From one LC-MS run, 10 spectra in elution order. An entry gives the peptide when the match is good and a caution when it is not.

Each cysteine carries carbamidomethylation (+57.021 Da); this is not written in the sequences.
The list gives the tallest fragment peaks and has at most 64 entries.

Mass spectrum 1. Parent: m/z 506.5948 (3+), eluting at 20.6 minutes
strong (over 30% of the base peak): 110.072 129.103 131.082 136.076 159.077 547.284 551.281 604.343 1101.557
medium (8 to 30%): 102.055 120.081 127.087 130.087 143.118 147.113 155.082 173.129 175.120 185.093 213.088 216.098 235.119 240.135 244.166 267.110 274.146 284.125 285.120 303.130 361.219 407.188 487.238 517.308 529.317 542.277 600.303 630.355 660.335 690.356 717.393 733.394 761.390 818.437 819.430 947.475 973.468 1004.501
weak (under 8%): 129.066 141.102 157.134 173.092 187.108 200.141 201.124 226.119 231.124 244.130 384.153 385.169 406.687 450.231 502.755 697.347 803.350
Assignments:
m/z 147.113: y1
m/z 244.166: y2
m/z 973.468: b9
m/z 129.103: y1-H2O
m/z 130.087: y1-NH3
m/z 200.141: a2
m/z 102.055: immonium E
m/z 110.072: immonium H
m/z 136.076: immonium Y
Possible peptides: {"QVESDVTITYHPK selected as M+1": 0.30, "TESKNENLDLLNK": 0.15}

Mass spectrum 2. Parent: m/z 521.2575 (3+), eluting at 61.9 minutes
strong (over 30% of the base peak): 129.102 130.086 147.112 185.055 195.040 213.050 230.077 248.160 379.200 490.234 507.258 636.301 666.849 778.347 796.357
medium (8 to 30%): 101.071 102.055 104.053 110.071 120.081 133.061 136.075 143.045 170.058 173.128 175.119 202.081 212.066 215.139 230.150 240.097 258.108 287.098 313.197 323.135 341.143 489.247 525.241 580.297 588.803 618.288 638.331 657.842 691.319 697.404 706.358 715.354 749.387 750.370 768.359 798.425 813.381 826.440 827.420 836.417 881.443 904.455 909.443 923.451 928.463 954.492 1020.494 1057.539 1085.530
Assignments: none made
Possible peptides: none found

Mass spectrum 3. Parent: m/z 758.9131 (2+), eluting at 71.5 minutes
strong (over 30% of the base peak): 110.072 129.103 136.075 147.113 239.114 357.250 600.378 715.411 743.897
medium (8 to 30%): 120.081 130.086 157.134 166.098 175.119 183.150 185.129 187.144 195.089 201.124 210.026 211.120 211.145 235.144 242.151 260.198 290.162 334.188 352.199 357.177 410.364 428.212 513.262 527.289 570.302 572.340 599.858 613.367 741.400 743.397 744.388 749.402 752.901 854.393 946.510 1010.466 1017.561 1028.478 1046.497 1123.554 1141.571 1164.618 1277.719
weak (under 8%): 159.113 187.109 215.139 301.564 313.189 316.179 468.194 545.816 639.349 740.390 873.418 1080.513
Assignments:
m/z 147.113: y1
m/z 260.198: y2
m/z 357.250: y3
m/z 946.510: y9
m/z 1017.561: y10
m/z 1164.618: y11
m/z 1277.719: y12
m/z 639.349: y12++
m/z 239.114: b2
m/z 352.199: b3
m/z 570.302: b5
m/z 1046.497: b10
m/z 129.103: y1-H2O
m/z 130.086: y1-NH3
m/z 334.188: b3-H2O
m/z 428.212: b8-NH3++
m/z 1028.478: b10-H2O
m/z 1141.571: b11-H2O
m/z 211.120: a2
m/z 749.402: parent-H2O++
m/z 183.150: internal IP-CO
m/z 187.144: internal TI-CO
m/z 201.124: internal SI
m/z 211.145: internal IP
m/z 215.139: internal TI
m/z 110.072: immonium H
m/z 120.081: immonium F
Possible peptides: {"HTIFASNTSSIPIK selected as M+1": 0.99}
Formula: C68H110N18O21
Backbone bonds with an ion: 8 of 13

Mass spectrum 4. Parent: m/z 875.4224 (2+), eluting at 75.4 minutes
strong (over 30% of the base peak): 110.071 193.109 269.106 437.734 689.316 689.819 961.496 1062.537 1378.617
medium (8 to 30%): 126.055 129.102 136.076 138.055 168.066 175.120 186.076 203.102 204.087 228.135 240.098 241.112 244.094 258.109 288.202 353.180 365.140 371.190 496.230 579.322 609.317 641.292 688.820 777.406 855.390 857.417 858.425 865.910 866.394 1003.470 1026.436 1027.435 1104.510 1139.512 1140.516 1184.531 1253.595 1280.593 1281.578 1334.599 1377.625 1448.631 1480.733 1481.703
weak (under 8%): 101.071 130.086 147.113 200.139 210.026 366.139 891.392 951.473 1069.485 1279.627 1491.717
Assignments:
m/z 147.113: y1
m/z 579.322: y4
m/z 1026.436: y8
m/z 1139.512: y9
m/z 269.106: b2
m/z 496.230: b4
m/z 609.317: b5
m/z 129.102: y1-H2O
m/z 130.086: y1-NH3
m/z 365.140: b3-H2O
m/z 241.112: a2
m/z 865.910: parent-NH3++
m/z 110.071: immonium H
m/z 1027.435: y8 isotope
m/z 1140.516: y9 isotope
Possible peptides: {"HMNLILGDCDEFRK selected as M+2": 0.85}
Formula: C74H118N22O23S2
Backbone bonds with an ion: 6 of 13

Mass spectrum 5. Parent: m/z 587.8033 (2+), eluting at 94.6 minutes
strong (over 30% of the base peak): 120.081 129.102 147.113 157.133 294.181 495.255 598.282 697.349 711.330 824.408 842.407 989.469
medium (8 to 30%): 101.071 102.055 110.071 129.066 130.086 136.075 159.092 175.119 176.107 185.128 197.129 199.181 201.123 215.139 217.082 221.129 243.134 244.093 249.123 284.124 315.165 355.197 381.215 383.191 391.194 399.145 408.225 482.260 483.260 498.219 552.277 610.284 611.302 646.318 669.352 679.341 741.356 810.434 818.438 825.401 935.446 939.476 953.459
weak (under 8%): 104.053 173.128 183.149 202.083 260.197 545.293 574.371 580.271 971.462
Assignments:
m/z 147.113: y1
m/z 294.181: y2
m/z 381.215: y3
m/z 482.260: y4
m/z 741.356: y6
m/z 842.407: y7
m/z 989.469: y8
m/z 185.128: b2
m/z 129.102: y1-H2O
m/z 130.086: y1-NH3
m/z 971.462: y8-H2O
m/z 157.133: a2
m/z 101.071: immonium Q
m/z 104.053: immonium M
m/z 120.081: immonium F
Possible peptides: {"AIFTMQTSFK selected as M+1": 0.99}
Formula: C54H84N12O15S
Backbone bonds with an ion: 7 of 9

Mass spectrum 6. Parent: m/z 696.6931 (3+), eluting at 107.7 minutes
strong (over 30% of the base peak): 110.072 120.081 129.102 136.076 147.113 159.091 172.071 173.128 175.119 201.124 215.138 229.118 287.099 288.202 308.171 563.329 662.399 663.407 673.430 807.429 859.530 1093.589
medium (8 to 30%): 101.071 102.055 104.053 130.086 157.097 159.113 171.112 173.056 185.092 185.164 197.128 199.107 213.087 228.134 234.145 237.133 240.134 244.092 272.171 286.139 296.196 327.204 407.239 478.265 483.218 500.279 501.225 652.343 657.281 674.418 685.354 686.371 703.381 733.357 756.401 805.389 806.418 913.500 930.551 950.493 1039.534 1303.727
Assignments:
m/z 147.113: y1
m/z 234.145: y2
m/z 673.430: y6
m/z 859.530: y8
m/z 930.551: y9
m/z 172.071: b2
m/z 287.099: b3
m/z 501.225: b5
m/z 129.102: y1-H2O
m/z 130.086: y1-NH3
m/z 215.138: y4-NH3++
m/z 483.218: b5-H2O
m/z 101.071: immonium Q
m/z 102.055: immonium E
Possible peptides: {"NGDLTPSTNEQASVLNLVSK selected as M+1": 0.90}
Formula: C87H147N25O34
Backbone bonds with an ion: 8 of 19

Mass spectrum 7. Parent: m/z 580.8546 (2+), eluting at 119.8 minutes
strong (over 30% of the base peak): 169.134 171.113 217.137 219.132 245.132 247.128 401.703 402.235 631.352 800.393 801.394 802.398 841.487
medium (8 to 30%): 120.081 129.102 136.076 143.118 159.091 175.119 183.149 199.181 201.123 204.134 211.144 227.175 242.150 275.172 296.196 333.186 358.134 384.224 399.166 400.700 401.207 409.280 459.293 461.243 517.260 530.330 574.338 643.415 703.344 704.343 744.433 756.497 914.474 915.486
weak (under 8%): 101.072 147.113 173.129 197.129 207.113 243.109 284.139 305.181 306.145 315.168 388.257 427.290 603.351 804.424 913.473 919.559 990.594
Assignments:
m/z 147.113: y1
m/z 204.134: y2
m/z 275.172: y3
m/z 388.257: y4
m/z 459.293: y5
m/z 530.330: y6
m/z 643.415: y7
m/z 756.497: y8
m/z 919.559: y9
m/z 990.594: y10
m/z 171.113: b2
m/z 242.150: b3
m/z 129.102: y1-H2O
m/z 143.118: a2
m/z 136.076: immonium Y
Possible peptides: {"VAAYLLAALAGK": 0.99}
Formula: C55H93N13O14
Backbone bonds with an ion: 10 of 11

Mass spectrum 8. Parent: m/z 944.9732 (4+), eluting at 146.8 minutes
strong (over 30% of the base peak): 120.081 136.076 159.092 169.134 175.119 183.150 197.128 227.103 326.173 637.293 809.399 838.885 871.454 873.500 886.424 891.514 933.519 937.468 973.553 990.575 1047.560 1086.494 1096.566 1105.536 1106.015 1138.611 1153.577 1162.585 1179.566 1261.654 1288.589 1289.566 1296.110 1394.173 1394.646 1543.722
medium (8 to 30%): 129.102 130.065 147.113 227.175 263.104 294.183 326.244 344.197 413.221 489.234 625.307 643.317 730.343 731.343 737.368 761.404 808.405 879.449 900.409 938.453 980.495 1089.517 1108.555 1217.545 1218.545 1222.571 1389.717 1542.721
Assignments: none made
Possible peptides: no reliable match

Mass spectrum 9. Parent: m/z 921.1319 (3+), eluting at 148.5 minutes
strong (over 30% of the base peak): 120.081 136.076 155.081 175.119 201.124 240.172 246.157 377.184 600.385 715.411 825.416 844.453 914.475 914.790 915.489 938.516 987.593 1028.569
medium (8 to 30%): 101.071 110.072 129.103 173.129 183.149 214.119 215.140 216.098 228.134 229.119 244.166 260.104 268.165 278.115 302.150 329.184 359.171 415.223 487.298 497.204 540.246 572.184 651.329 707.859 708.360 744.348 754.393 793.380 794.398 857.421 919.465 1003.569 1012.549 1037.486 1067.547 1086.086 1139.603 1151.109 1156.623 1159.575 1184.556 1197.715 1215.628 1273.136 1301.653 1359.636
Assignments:
m/z 175.119: y1
m/z 487.298: y4
m/z 600.385: y5
m/z 715.411: y6
m/z 844.453: y7
m/z 915.489: y8
m/z 1028.569: y9
m/z 1156.623: y10
m/z 1012.549: y17++
m/z 1086.086: y18++
m/z 216.098: b2
m/z 1139.603: y10-NH3
m/z 1003.569: y17-H2O++
m/z 572.184: b5-NH3
m/z 744.348: b12-NH3++
m/z 793.380: b13-H2O++
m/z 857.421: b14-H2O++
m/z 101.071: a1
m/z 914.475: parent-H2O+++
m/z 914.790: parent-NH3+++
m/z 201.124: internal DL-CO
m/z 228.134: internal QV
m/z 229.119: internal DL
m/z 120.081: immonium F
Possible peptides: {"QSDEEFLERLEQVQLAEDLAIQR selected as M+2": 0.55, "QSDEEFLERLEQ[Deamidated]VQLAEDLAIQR selected as M+1": 0.35, "Q[Deamidated]SDEEFLERLEQVQLAEDLAIQR selected as M+1": 0.05}

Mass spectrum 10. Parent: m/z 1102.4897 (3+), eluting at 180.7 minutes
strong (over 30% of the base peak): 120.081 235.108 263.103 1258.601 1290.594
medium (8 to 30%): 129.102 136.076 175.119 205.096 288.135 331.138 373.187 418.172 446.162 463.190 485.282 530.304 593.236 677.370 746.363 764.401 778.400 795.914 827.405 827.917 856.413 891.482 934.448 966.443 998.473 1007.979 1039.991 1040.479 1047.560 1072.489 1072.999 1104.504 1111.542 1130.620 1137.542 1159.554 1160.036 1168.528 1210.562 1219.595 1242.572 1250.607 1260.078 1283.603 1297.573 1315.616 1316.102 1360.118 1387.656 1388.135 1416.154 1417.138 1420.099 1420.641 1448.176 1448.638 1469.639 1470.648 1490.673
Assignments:
m/z 175.119: y1
m/z 530.304: y6
m/z 677.370: y7
m/z 764.401: y8
m/z 998.473: y10
m/z 1111.542: y11
m/z 1283.603: y13
m/z 827.405: y16++
m/z 966.443: y18++
m/z 1039.991: y19++
m/z 1104.504: y20++
m/z 1168.528: y21++
m/z 1290.594: y23++
m/z 1448.638: y27++
m/z 263.103: b2
m/z 1047.560: y11-CH4SO
m/z 934.448: y18-CH4SO++
m/z 1007.979: y19-CH4SO++
m/z 1160.036: y21-NH3++
m/z 1258.601: y23-CH4SO++
m/z 593.236: b6-H2O
m/z 235.108: a2
m/z 205.096: internal FG
m/z 373.187: internal PFQ
m/z 120.081: immonium F
m/z 136.076: immonium Y
Possible peptides: {"DFFGGSN[Deamidated]PFQEFYDRVDGDLSM[Oxidation]SFGGLAGR": 0.55, "DFFGGSNPFQEFYDRVDGDLSM[Oxidation]SFGGLAGR selected as M+1": 0.35}

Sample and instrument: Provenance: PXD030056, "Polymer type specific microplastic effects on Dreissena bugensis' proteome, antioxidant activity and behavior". This one is from Dreissena rostriformis bugensis. Experimental condition: material: digestive gland. The enzyme used for digestion was trypsin. Measurements were performed with Q Exactive HF-X as the instrument.